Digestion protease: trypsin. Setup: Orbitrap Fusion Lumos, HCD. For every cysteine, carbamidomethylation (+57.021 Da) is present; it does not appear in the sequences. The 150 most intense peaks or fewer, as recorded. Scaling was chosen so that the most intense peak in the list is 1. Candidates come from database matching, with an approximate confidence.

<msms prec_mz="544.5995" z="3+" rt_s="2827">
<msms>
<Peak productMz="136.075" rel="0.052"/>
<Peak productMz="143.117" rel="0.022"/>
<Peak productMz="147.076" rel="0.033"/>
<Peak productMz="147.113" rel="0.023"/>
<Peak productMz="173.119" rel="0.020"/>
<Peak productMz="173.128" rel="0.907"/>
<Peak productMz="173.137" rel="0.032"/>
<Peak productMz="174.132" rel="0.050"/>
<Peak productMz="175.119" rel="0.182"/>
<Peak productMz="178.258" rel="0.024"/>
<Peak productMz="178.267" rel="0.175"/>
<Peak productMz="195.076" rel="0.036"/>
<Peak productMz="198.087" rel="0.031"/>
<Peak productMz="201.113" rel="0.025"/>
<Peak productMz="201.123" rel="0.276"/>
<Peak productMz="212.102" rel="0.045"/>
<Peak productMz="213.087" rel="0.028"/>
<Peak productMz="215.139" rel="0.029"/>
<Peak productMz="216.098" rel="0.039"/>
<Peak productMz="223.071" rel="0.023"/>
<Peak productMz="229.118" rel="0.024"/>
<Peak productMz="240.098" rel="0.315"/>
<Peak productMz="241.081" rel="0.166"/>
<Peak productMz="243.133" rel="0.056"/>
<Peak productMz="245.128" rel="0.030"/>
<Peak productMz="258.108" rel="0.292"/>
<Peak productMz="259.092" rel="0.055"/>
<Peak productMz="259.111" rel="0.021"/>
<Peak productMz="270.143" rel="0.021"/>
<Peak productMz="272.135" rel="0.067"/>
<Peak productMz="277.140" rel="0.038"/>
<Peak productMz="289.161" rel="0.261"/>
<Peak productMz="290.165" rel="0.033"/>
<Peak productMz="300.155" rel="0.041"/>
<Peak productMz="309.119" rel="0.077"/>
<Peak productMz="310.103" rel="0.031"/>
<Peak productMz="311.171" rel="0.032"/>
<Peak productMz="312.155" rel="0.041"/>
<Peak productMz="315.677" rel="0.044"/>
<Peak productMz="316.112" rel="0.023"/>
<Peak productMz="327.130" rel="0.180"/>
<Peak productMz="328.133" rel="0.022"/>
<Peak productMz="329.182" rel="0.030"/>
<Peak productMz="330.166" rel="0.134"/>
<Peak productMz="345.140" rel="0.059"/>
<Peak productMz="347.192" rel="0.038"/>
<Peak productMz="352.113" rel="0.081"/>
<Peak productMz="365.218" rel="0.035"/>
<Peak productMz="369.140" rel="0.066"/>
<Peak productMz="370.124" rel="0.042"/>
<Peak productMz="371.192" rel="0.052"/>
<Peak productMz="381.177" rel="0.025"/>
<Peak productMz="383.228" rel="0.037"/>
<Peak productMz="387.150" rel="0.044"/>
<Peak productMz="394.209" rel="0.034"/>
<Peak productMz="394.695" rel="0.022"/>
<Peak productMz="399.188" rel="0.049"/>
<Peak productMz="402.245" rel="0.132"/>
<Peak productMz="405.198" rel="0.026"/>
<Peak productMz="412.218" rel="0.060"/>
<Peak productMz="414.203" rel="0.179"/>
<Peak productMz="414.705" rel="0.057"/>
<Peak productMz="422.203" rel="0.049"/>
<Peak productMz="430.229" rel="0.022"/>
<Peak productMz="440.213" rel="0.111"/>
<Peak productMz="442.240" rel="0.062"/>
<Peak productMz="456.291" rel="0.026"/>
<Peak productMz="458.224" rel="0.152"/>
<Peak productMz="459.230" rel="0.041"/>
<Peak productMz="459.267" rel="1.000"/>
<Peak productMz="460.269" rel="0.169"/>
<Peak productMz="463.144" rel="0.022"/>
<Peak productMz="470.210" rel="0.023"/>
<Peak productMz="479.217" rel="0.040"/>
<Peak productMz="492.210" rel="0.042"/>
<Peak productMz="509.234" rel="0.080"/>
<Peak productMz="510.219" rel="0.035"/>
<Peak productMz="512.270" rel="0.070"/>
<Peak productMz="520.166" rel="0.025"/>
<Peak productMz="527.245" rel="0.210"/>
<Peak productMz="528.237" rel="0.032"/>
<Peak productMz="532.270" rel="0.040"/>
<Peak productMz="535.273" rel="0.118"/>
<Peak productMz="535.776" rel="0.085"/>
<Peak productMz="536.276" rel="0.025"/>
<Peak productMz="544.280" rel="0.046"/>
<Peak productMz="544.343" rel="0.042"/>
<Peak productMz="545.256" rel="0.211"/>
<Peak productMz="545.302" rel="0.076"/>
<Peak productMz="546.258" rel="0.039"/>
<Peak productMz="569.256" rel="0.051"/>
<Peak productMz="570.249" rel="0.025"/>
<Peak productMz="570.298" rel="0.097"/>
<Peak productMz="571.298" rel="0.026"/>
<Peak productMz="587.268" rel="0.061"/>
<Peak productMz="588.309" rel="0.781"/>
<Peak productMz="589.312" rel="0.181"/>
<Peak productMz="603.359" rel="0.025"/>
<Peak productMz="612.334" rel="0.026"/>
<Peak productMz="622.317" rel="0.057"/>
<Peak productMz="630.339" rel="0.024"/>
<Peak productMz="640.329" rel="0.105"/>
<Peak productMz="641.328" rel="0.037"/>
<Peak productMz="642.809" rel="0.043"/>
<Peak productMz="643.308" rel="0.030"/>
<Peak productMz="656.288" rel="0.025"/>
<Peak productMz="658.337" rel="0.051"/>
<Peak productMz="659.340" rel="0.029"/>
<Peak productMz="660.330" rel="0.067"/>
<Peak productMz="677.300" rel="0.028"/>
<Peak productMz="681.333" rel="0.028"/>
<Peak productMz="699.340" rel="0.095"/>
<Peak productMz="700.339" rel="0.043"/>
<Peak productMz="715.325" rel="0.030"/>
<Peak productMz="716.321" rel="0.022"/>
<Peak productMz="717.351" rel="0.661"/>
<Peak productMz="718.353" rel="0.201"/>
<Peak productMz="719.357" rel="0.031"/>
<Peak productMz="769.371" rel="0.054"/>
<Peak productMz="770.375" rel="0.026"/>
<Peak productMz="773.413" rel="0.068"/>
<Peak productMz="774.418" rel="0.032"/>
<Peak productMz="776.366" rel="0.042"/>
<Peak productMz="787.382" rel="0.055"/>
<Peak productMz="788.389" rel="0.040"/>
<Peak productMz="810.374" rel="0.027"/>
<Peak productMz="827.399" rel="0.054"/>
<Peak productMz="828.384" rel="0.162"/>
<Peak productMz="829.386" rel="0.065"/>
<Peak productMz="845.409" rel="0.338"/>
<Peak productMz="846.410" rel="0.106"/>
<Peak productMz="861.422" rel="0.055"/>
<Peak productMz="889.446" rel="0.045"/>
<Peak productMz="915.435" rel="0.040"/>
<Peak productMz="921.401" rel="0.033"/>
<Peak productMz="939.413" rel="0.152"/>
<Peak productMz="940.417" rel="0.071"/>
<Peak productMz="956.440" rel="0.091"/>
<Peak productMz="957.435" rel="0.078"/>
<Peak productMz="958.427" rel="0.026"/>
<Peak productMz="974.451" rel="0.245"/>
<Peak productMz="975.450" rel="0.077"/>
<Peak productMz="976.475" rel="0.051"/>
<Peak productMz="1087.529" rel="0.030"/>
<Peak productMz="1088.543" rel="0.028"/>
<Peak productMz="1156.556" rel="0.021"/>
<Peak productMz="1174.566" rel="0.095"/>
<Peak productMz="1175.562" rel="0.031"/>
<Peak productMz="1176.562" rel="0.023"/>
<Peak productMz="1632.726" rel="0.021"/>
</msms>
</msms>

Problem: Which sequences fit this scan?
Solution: SIEQSIEQEEGLNR (confidence 99%)

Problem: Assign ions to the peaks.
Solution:
  173.13 a2
  174.13 a2 13C
  175.12 y1
  198.09 internal-QS-H2O
  201.12 b2
  215.14 internal-IE-CO
  216.10 internal-QS
  240.10 internal-EQ-H2O
  241.08 internal-EE-H2O
  243.13 internal-IE
  258.11 internal-EQ
  259.09 internal-EE
  259.11 internal-EQ 13C
  272.14 y2-NH3
  289.16 y2
  290.17 y2 13C
  300.16 internal-EGL
  311.17 internal-QSI-H2O
  312.16 b3-H2O
  316.11 internal-EEG
  327.13 internal-EQS-H2O
  328.13 internal-EQS-H2O 13C
  329.18 internal-QSI
  330.17 b3
  345.14 internal-EQS
  369.14 internal-EQE-H2O
  371.19 internal-IEQ
  387.15 internal-EQE
  402.25 y3
  414.20 y7-H2O++
  414.71 y7-H2O++ 13C
  430.23 a4
  440.21 b4-H2O
  442.24 y4-NH3
  458.22 b4
  459.23 b4 13C
  459.27 y4
  460.27 y4 13C
  479.22 y8-NH3++
  527.25 b5-H2O
  570.30 y5-H2O
  571.30 y5-H2O 13C
  588.31 y5
  589.31 y5 13C
  640.33 b6-H2O
  641.33 b6-H2O 13C
  642.81 y11-H2O++
  643.31 y11-H2O++ 13C
  658.34 b6
  659.34 b6 13C
  699.34 y6-H2O
  700.34 y6-H2O 13C
  717.35 y6
  718.35 y6 13C
  719.36 y6 13C2
  769.37 b7-H2O
  770.38 b7-H2O 13C
  787.38 b7
  788.39 b7 13C
  827.40 y7-H2O
  828.38 y7-NH3
  829.39 y7-NH3 13C
  845.41 y7
  846.41 y7 13C
  915.44 b8
  956.44 y8-H2O
  957.44 y8-H2O 13C
  974.45 y8
  975.45 y8 13C
  1087.53 y9
  1156.56 y10-H2O
  1174.57 y10
  1175.56 y10 13C
  1176.56 y10 13C2

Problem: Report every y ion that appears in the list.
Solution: y1, y2, y3, y4, y5, y6, y7, y8, y9 and y10.

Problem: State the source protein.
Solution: Syntaxin-1A (STX1A, A0A096MXE1, Papio anubis), residues 95 to 108.

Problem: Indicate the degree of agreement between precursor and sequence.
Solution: The mass error is -1.9 ppm, as the calculated m/z is 544.6006.

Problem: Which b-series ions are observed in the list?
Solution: b2, b3, b4, b6, b7 and b8.